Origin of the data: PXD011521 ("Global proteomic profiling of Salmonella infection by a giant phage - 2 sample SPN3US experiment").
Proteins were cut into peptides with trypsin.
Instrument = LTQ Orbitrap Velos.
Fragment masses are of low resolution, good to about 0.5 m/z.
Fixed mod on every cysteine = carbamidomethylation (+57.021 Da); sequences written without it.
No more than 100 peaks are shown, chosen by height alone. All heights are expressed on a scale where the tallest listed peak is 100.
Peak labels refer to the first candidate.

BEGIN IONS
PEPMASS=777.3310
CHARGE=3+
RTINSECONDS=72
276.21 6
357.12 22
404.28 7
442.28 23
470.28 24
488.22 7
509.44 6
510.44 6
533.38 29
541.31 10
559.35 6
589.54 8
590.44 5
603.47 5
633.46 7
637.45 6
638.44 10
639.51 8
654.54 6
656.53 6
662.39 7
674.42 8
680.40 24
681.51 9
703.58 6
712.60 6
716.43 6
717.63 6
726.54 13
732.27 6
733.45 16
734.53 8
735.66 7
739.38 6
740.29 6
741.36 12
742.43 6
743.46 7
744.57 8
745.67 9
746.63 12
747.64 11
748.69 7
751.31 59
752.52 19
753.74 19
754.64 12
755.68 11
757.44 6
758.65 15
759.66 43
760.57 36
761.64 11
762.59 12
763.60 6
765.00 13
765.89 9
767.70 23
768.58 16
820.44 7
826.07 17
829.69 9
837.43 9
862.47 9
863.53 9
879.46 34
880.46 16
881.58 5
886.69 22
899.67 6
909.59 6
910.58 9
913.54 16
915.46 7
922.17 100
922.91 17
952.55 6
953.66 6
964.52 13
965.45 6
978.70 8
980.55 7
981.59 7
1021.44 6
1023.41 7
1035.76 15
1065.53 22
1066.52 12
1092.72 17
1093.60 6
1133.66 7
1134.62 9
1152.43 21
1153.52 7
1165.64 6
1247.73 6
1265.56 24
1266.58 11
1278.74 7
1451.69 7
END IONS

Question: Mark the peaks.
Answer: y2 (276.21), b3-H2O (357.12), y3 (404.28), b4-H2O (470.28), b4 (488.22), y4 (533.38), b5-H2O (541.31), b5 (559.35), b11^2+ (633.46), y10^2+ (654.54), y5-H2O (662.39), b6 (674.42), y5 (680.40), y5 iso1 (681.51), b12^2+ (726.54), y6-H2O (733.45), y6-H2O iso1 (734.53), y6 (751.31), b14^2+ (826.07), b7 (837.43), y7-NH3 (862.47), y7 (879.46), y7 iso1 (880.46), y14^2+ (886.69), b15^2+ (899.67), y15^2+ (922.17), b8 (952.55), y16^2+ (978.70), b9 (1023.41), y17^2+ (1035.76), y8 (1065.53), y8 iso1 (1066.52), b10 (1152.43), b10 iso1 (1153.52), b11 (1265.56), b11 iso1 (1266.58), b12 (1451.69)

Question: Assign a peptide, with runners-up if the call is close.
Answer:
  EMNIADYDAELWQAM(+15.99)EQEK [0.99]

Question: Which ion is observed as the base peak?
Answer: The signal at m/z 922.17 is annotated y15^2+: the last 15 residues (ADYDAELWQAMEQEK), charge 2+.

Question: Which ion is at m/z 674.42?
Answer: Identity of m/z 674.42: b6 - the first 6 residues (EMNIAD), charge 1+.

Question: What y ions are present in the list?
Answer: y2, y3, y4, y5, y6, y7, y8, y10, y14, y15, y16 and y17.

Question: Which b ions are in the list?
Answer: b4, b5, b6, b7, b8, b9, b10, b11, b12, b14 and b15.